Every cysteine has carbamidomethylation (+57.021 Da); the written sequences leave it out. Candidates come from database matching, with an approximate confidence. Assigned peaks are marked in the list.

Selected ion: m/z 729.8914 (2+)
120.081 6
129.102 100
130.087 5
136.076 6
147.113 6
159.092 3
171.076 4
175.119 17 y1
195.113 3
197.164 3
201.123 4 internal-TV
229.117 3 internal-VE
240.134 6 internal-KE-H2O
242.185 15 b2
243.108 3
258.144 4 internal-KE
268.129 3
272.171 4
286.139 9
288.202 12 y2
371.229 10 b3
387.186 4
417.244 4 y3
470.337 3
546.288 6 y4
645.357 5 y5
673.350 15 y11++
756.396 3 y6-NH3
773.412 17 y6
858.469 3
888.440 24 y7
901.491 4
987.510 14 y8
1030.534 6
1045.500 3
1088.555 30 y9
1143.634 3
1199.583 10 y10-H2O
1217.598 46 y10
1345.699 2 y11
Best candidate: IKETVDQVEELR - 0.99
Precursor error: -3.0 ppm | Cleavages seen: 11 of 11 | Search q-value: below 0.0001 | Source protein: Cytoplasmic dynein 1 heavy chain 1 (Dync1h1, Q9JHU4) | Protein positions: 3206-3217 | Organism: Mus musculus | Observed mass: 1457.768 Da | Order not shown by the fragments: none

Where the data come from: The sample analysed here came from Mus musculus. Recorded for this sample: material: male germ cells; time: round spermatids; fraction: fraction 1. Proteolysis: trypsin. The peptide ions were fragmented by HCD; the mass spectrometer was Q Exactive HF.